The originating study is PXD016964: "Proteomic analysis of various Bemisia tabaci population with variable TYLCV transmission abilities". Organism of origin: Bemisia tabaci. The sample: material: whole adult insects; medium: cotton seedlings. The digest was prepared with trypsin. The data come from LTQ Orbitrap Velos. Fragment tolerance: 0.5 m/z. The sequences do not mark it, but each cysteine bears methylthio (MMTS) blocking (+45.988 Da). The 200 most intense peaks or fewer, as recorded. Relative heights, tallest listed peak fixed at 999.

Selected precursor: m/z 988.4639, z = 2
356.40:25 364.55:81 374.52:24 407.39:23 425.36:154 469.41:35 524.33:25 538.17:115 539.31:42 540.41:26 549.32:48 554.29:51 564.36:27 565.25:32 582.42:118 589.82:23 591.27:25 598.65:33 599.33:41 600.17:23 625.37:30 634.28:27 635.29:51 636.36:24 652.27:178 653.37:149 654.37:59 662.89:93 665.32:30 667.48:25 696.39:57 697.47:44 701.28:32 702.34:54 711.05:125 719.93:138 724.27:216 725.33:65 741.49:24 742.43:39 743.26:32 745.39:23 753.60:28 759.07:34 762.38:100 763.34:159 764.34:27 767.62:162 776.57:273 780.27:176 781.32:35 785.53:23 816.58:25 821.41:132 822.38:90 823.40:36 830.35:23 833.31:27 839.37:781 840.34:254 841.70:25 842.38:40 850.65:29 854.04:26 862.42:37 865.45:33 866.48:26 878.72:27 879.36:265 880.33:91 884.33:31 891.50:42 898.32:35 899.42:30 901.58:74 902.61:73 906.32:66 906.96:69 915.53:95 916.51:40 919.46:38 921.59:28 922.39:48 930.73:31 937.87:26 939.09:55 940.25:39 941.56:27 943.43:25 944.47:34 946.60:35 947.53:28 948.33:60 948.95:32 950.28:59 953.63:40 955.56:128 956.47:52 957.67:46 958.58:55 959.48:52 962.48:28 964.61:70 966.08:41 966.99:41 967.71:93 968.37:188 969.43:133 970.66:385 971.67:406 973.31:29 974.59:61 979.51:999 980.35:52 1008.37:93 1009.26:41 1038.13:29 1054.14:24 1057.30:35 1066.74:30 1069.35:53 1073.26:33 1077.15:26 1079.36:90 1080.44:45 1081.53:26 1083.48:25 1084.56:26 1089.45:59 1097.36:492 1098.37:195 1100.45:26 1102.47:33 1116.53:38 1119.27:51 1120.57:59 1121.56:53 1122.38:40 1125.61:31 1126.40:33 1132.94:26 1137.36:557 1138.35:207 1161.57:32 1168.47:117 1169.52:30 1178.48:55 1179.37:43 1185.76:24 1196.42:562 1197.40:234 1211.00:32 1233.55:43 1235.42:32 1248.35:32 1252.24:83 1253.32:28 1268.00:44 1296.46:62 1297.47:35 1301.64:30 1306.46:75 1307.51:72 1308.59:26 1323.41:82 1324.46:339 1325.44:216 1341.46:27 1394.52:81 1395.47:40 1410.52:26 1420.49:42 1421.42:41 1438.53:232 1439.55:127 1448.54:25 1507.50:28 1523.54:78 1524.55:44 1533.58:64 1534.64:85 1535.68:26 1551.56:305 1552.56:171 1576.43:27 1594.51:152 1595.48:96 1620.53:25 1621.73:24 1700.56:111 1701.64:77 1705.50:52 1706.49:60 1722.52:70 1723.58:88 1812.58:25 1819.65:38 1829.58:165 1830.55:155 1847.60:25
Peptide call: RPQSIAADEEVQNLCEK (0.99)
Modifications: only the fixed ones
Formula: C80H134N24O30S2
Calculated mass: 1974.9139 Da
Precursor mass error: -0.3 ppm
Backbone bonds with an ion: 15 of 16
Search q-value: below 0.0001
Neutral mass: 1974.913 Da
Residues whose order the peaks leave open: P2-Q3
Fragment annotation: [(538.17, "y4+"), (539.31, "y4+ M+1"), (554.29, "a5+"), (565.25, "b5-NH3+"), (582.42, "b5+"), (652.27, "y5+"), (696.39, "a7+"), (719.93, "b13++"), (724.27, "b7+"), (725.33, "b7+ M+1"), (780.27, "y6+"), (781.32, "y6+ M+1"), (821.41, "b8-H2O+"), (839.37, "b8+"), (840.34, "b8+ M+1"), (879.36, "y7+"), (880.33, "y7+ M+1"), (915.53, "b16++"), (968.37, "b9+"), (969.43, "b9+ M+1"), (979.51, "precursor-H2O++"), (1008.37, "y8+"), (1009.26, "y8+ M+1"), (1079.36, "b10-H2O+"), (1097.36, "b10+"), (1098.37, "b10+ M+1"), (1137.36, "y9+"), (1138.35, "y9+ M+1"), (1168.47, "a11+"), (1178.48, "b11-H2O+"), (1196.42, "b11+"), (1197.40, "b11+ M+1"), (1252.24, "y10+"), (1253.32, "y10+ M+1"), (1323.41, "y11+"), (1324.46, "b12+"), (1325.44, "b12+ M+1"), (1394.52, "y12+"), (1395.47, "y12+ M+1"), (1438.53, "b13+"), (1439.55, "b13+ M+1"), (1507.50, "y13+"), (1534.64, "b14-NH3+"), (1535.68, "b14-NH3+ M+1"), (1551.56, "b14+"), (1552.56, "b14+ M+1"), (1594.51, "y14+"), (1595.48, "y14+ M+1"), (1700.56, "b15+"), (1701.64, "b15+ M+1"), (1819.65, "y16+"), (1829.58, "b16+"), (1830.55, "b16+ M+1")]